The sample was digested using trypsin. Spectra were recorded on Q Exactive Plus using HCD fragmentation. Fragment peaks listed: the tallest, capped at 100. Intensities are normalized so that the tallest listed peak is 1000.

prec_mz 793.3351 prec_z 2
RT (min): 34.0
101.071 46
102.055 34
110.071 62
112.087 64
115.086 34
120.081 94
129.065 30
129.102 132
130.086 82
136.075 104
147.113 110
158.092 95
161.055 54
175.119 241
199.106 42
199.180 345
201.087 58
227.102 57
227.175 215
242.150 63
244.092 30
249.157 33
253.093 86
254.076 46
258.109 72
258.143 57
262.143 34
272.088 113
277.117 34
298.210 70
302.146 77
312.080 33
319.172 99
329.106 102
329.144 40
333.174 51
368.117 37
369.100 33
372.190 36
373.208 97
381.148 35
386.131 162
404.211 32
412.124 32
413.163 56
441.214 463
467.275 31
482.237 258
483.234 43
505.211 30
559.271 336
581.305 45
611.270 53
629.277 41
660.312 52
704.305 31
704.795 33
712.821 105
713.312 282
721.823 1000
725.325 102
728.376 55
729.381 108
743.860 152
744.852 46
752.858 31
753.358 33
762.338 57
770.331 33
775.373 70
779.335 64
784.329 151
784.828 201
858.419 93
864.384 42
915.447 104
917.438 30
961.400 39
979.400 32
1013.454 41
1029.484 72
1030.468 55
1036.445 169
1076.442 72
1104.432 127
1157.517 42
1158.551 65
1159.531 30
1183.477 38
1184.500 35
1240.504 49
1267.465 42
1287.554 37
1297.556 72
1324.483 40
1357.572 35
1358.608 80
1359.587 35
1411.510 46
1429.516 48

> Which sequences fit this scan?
{"(+27.99)-DQGGFGDRNEYGSR": 0.90}

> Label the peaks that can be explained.
175.119 y1, 319.172 y3, 482.237 y4, 725.325 y6, 441.214 y7 2+, 629.277 y11 2+, 721.823 y13 2+, 272.088 b2, 329.106 b3, 386.131 b4, 1104.432 b10, 158.092 y1-NH3, 302.146 y3-NH3, 1036.445 y9-NH3, 1297.556 y12-NH3, 712.821 y13-H2O 2+, 713.312 y13-NH3 2+, 254.076 b2-H2O, 312.080 b3-NH3, 368.117 b4-H2O, 369.100 b4-NH3, 244.092 a2, 1076.442 a10, 784.329 prec-H2O 2+, 101.071 imm. Q, 102.055 imm. E, 112.087 imm. R-NH3, 120.081 imm. F, 136.075 imm. Y, 784.828 prec-H2O 2+ 13C

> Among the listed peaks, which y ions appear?
y1, y3, y4, y6, y7, y11 and y13.